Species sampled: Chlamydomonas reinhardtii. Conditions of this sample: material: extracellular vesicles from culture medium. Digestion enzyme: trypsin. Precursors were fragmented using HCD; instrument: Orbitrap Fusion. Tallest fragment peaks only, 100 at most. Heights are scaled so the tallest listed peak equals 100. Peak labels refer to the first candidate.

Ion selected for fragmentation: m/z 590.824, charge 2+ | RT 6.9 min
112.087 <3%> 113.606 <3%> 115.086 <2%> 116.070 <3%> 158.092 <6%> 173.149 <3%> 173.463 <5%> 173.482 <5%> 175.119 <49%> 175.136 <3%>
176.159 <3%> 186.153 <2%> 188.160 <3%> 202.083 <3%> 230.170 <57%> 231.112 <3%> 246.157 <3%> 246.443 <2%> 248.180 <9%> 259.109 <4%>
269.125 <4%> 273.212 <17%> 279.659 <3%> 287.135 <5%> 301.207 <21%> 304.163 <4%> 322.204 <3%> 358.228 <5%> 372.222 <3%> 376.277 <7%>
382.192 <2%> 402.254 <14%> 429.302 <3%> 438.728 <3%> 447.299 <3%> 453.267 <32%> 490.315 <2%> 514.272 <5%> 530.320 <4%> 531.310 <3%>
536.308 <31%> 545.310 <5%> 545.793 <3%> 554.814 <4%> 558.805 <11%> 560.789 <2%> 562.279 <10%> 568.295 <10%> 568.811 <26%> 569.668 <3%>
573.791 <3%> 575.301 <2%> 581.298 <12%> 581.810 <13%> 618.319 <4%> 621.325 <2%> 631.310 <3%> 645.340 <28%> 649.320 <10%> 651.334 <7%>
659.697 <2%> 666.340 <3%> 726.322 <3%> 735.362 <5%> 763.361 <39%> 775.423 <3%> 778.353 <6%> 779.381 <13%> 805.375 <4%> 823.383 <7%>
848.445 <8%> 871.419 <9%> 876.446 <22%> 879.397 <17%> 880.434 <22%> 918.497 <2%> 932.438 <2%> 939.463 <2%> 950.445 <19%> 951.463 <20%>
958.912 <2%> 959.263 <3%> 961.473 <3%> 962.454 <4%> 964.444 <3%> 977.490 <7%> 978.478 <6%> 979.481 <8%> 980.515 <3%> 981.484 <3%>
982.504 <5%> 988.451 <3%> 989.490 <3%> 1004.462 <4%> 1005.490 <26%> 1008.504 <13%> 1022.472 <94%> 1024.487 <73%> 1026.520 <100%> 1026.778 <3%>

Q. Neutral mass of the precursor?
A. Mass (neutral) 1179.633 Da, computed as (m/z − 1.00728) × 2.

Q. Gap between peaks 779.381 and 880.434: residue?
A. The separation is 101.053, consistent with threonine (T) at residue mass 101.048.

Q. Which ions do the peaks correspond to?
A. y1 at 376.277; y2 at 536.308; y3 at 651.334; y5 at 779.381; y6 at 880.434; b1 at 301.207; b2 at 402.254; b4 at 530.320; b5 at 645.340; b6 at 805.375; a1 at 273.212; parent-H2O++ at 581.810; cleaved tag at 230.170

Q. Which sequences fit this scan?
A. (tmt)-ATGADC(cam)K(tmt)
ID confidence: fairly high, 90%
Could also be: n/a

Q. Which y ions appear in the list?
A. y1, y2, y3, y5 and y6.

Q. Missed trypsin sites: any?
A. None.

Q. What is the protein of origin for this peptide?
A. Uncharacterized protein (CHLRE_18g750047v5, A0A2K3CNK7), residues 3935 to 3941; number of other genes with the same peptide: 3.

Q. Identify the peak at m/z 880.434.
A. The signal at m/z 880.434 corresponds to y6, namely the last 6 residues (TGADCK), charge 1+.